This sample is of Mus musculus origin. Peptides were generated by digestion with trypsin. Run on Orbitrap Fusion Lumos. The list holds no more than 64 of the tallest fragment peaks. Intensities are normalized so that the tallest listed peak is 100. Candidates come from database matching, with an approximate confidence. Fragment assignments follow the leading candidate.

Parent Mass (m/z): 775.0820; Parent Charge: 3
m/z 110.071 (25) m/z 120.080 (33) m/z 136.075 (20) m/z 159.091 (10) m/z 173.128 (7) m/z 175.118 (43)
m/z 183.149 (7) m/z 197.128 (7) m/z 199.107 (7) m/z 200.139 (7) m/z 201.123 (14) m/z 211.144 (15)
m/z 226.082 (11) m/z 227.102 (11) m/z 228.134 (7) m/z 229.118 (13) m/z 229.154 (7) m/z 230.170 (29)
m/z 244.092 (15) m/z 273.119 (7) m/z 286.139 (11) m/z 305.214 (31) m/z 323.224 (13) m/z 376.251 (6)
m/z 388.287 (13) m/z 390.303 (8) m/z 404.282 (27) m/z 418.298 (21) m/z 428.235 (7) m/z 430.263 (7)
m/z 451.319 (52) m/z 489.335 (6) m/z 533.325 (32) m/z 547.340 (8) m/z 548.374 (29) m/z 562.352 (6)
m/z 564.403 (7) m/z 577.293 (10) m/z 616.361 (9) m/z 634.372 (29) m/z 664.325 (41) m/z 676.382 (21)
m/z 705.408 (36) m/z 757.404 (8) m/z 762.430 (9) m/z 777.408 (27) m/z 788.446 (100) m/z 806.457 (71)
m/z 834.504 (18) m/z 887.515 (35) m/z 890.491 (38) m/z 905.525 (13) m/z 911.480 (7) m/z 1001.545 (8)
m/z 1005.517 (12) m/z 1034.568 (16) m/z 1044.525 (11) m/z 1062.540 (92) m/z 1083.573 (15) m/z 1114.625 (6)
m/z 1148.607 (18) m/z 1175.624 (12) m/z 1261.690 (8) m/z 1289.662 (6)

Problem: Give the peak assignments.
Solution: 175.118 -> y1 | 577.293 -> y5 | 664.325 -> y6 | 777.408 -> y7 | 890.491 -> y8 | 1005.517 -> y9 | 1062.540 -> y10 | 1175.624 -> y11 | 1289.662 -> y12 | 404.282 -> b1 | 533.325 -> b2 | 634.372 -> b3 | 705.408 -> b4 | 806.457 -> b5 | 905.525 -> b6 | 1034.568 -> b7 | 1148.607 -> b8 | 1261.690 -> b9 | 273.119 -> y2-NH3 | 1044.525 -> y10-H2O | 616.361 -> b3-H2O | 788.446 -> b5-H2O | 887.515 -> b6-H2O | 173.128 -> internal TV-CO | 200.139 -> internal NI-CO | 201.123 -> internal TV | 226.082 -> internal EN-H2O | 228.134 -> internal NI | 229.118 -> internal VE | 244.092 -> internal EN | 286.139 -> internal IGD | 305.214 -> intact tag

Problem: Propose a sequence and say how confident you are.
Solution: (+304.21)-VETATVENIGDLLSSSIDR [0.99]

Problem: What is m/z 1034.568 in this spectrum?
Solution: At m/z 1034.568: b7, corresponding to the first 7 residues (VETATVE), charge 1+.